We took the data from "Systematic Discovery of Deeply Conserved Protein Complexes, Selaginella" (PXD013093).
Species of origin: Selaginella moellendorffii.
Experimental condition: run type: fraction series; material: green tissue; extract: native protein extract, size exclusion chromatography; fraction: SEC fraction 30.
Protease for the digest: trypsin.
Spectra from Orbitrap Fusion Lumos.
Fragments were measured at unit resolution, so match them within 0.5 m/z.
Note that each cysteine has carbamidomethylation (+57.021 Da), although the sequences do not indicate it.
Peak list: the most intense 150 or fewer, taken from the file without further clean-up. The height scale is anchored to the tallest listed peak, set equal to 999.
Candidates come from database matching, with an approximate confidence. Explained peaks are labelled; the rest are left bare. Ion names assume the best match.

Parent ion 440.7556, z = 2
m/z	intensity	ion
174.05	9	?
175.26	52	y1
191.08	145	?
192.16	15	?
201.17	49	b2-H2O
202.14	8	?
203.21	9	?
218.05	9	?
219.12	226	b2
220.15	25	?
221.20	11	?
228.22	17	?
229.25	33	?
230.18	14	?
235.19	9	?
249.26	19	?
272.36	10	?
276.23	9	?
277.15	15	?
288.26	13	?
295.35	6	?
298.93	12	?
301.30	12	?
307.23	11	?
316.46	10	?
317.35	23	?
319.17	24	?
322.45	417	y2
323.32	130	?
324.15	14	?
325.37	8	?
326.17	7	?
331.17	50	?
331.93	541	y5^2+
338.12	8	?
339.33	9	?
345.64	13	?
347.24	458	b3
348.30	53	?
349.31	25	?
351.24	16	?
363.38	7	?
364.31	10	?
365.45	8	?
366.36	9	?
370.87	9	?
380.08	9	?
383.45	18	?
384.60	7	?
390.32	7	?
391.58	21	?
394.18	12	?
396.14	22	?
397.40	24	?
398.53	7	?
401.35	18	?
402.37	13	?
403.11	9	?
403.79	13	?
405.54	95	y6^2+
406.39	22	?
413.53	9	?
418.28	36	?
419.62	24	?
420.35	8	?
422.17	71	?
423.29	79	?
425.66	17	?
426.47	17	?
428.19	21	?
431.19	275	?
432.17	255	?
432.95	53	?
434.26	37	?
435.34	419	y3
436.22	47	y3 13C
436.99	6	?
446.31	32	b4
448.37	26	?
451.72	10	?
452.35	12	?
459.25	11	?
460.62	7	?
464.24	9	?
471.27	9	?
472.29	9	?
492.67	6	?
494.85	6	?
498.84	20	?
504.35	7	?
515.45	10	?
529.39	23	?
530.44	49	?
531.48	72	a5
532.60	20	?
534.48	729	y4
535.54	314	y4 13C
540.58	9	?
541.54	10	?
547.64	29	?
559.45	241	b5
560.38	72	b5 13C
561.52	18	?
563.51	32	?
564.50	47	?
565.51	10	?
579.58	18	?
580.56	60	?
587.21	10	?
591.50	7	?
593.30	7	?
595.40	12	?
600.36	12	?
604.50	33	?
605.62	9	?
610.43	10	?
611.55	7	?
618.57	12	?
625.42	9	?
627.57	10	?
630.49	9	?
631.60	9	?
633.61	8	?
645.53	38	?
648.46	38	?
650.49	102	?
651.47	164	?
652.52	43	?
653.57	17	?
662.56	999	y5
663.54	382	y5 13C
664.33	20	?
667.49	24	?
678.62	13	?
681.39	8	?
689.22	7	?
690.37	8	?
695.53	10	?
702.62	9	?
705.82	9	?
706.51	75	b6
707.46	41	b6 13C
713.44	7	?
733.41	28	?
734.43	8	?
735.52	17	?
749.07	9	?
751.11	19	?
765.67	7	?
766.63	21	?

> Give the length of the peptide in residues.
7 amino acid residues.

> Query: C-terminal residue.
Arginine, written R.

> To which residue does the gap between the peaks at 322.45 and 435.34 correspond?
Taking the difference yields 112.89, in agreement with leucine or isoleucine (L/I), residue mass 113.08.

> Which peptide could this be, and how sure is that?
AFQVIFR
Probability: 0.99

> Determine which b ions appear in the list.
b2, b3, b4, b5 and b6.